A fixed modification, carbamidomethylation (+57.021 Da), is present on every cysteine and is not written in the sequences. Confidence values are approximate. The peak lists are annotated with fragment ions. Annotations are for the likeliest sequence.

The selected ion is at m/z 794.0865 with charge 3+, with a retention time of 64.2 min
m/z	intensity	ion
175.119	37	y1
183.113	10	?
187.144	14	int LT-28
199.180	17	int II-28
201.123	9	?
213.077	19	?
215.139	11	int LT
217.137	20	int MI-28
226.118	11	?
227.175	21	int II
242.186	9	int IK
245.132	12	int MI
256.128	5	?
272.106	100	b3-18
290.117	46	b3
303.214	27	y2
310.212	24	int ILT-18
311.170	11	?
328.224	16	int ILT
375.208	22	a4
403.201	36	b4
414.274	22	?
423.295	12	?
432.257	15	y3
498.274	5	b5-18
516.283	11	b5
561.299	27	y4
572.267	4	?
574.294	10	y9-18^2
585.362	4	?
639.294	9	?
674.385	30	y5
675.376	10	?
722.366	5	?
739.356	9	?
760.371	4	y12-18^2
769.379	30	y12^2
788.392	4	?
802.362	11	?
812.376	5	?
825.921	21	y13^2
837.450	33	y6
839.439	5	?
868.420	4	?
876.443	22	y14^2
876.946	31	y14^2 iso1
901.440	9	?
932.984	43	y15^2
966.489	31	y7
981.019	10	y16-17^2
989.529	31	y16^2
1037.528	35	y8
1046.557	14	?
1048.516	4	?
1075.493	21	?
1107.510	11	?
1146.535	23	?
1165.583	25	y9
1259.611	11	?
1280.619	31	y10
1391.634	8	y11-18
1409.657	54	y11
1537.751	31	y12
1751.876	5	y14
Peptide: GTMIILTIKEDQAEYLEEKR (99%)
Calculated mass: 2379.2356 Da | Precursor error: +0.9 ppm | Intensity explained: 78% | Bond coverage: 17 of 19 | Protein match: Histidine kinase/HSP90-like ATPase domain-containing protein (DPMN_094843, A0A9D4L5F0) | Protein's organism: Dreissena polymorpha | Neutral mass: 2379.238 Da | Order taken from the database: G1-M3

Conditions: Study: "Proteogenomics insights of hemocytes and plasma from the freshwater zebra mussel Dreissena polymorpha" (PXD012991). Sample: Dreissena polymorpha. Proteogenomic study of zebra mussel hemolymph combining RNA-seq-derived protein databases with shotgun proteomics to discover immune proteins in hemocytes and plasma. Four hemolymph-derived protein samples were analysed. Enzymatic digestion was performed using trypsin. Instrument of acquisition: Q Exactive.